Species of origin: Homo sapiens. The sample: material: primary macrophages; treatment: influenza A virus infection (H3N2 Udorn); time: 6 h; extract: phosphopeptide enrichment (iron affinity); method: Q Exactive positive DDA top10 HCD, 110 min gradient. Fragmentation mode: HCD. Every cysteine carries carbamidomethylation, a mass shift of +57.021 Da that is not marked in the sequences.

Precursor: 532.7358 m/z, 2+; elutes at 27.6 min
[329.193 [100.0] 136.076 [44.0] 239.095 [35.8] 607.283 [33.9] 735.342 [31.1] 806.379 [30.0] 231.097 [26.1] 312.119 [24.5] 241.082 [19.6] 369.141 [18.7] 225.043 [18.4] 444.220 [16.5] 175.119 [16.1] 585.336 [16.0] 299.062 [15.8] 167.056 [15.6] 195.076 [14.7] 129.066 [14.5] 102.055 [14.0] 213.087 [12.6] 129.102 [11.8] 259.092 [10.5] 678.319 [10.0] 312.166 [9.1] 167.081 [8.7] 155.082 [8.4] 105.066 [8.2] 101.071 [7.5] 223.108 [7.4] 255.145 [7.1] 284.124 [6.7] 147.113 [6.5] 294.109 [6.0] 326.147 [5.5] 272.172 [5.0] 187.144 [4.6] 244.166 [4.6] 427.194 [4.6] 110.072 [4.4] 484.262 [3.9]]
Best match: EEAGAYDGPR (secure, 99%)
Modifications: none
Formula: C44H65N13O18
Mass error: -0.0 ppm
Intensity explained: 69%
Bond coverage: 8 of 9
Protein's organism: Homo sapiens
Observed mass: 1063.457 Da
Fragment annotation:
mz,ion
175.119,y1
272.172,y2
329.193,y3
444.220,y4
607.283,y5
678.319,y6
735.342,y7
806.379,y8
259.092,b2
255.145,y2-NH3
312.166,y3-NH3
427.194,y4-NH3
241.082,b2-H2O
312.119,b3-H2O
369.141,b4-H2O
102.055,a1
231.097,a2
101.071,int(AG-CO)
129.066,int(AG)
155.082,int(GP)
136.076,imm Y